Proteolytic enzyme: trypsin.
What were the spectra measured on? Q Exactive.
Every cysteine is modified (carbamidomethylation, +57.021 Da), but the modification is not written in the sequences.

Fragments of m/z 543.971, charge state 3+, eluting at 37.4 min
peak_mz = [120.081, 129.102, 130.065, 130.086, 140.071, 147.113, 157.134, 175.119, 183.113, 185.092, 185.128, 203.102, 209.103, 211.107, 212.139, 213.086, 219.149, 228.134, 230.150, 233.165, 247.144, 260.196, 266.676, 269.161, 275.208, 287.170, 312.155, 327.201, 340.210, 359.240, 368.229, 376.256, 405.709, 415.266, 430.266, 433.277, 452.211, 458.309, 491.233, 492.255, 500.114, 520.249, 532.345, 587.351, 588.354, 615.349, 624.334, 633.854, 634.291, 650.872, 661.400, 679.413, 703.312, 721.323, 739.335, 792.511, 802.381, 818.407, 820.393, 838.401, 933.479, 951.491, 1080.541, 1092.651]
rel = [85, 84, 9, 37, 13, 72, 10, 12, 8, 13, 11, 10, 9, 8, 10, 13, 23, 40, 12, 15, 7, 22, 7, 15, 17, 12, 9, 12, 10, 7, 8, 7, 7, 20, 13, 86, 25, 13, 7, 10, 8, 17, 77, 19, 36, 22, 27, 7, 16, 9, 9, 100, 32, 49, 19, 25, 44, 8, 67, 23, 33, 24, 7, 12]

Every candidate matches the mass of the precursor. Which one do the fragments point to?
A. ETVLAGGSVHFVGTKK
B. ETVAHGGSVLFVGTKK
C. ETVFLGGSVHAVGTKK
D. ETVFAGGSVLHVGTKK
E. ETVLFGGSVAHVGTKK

Option B. How many b and y ions does each candidate match? 10 for A, 14 for B, 7 for C, 7 for D and 7 for E.

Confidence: near certain, 99%
Identified fragments:
120.081: imm(F)
129.102: y1-H2O
130.086: y1-NH3
147.113: y1
203.102: a2
209.103: int(AH)
212.139: int(TK-H2O)
213.086: b2-H2O
219.149: int(FV-CO)
230.150: int(TK)
247.144: int(FV)
266.676: y5(2+)
269.161: int(GTK-H2O)
275.208: y2
287.170: int(GTK)
312.155: b3-H2O
340.210: y6(2+)
376.256: y3
415.266: y4-H2O
433.277: y4
520.249: b5-H2O
532.345: y5
615.349: y12(2+)
634.291: b7-H2O
650.872: y13(2+)
661.400: y6-H2O
679.413: y6
721.323: b8-H2O
739.335: b8
820.393: b9-H2O
838.401: b9
933.479: b10-H2O
951.491: b10
1080.541: b11-H2O
1092.651: y11